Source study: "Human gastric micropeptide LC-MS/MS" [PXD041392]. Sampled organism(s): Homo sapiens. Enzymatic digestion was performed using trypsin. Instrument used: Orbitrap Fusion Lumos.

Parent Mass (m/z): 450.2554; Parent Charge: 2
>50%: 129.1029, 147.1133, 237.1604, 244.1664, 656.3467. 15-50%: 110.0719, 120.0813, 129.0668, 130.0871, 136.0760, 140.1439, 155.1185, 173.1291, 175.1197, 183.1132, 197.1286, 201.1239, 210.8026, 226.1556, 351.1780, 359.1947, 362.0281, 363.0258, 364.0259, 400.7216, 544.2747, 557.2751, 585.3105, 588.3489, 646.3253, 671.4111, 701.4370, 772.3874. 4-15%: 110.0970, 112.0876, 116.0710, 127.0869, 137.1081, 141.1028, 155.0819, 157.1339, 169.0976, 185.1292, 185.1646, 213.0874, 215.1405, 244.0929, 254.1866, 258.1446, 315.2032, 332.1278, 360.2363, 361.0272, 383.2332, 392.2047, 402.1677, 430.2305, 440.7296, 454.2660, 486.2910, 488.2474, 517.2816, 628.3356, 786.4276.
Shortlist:
1. [Delta:H(2)C(2)]-VKEAMAPK, probability 85%
Error: +1.8 ppm | Matched intensity: 38% | Bond coverage: 6 of 7 | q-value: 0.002 | Taxon: Bos taurus
Fragment matches: 147.11 [y1 +K]; 244.17 [y2 +P]; 315.20 [y3 +A]; 517.28 [y5 +AM]; 646.33 [y6 +E]; 254.19 [b2 +[Delta:H(2)C(2)]-VK]; 383.23 [b3 +E]; 454.27 [b4 +A]; 585.31 [b5 +M]; 656.35 [b6 +A]; 129.10 [y1-H2O]; 130.09 [y1-NH3]; 226.16 [y2-H2O]; 237.16 [b2-NH3]; 332.13 [int. EAM]